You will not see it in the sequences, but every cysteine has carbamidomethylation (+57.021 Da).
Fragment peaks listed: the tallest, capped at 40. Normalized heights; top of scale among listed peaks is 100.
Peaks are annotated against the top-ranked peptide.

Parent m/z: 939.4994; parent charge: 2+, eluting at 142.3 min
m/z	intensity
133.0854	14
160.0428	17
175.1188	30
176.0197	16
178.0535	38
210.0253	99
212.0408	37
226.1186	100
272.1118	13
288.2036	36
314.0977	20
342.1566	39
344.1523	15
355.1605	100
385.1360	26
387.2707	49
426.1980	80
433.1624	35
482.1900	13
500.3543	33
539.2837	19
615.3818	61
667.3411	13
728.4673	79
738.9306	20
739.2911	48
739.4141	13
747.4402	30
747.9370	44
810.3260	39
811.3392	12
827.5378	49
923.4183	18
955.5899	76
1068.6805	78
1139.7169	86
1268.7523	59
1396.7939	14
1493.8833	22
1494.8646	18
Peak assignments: 175.1188 is y1; 226.1186 is internal PQ; 288.2036 is y2; 314.0977 is b3; 355.1605 is internal PQE; 385.1360 is b4; 387.2707 is y3; 426.1980 is internal APQE; 482.1900 is b5; 500.3543 is y4; 539.2837 is internal PQEAL; 615.3818 is y5; 667.3411 is internal PQEALQ; 728.4673 is y6; 738.9306 is y13-NH3++; 739.2911 is b7; 747.4402 is y13++; 747.9370 is y13++ M+1; 810.3260 is b8; 827.5378 is y7; 923.4183 is b9; 955.5899 is y8; 1068.6805 is y9; 1139.7169 is y10; 1268.7523 is y11; 1493.8833 is y13
Candidate: [Gln->pyro-Glu]-QSDAPQEALQVLDIVLR
Match confidence: 99%
Mods: cyclisation to pyroglutamate on the N-terminus
Elemental formula: C82H136N22O28
Calculated monoisotopic mass: 1876.9894 Da
Error: -2.8 ppm
Explained intensity: 76%
Cleavages seen: 14 of 16
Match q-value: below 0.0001

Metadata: The sample originates from Arabidopsis thaliana. Sample conditions: material: seedlings, GFP immunoprecipitate. The proteins had been digested by trypsin. Run on Q Exactive Plus.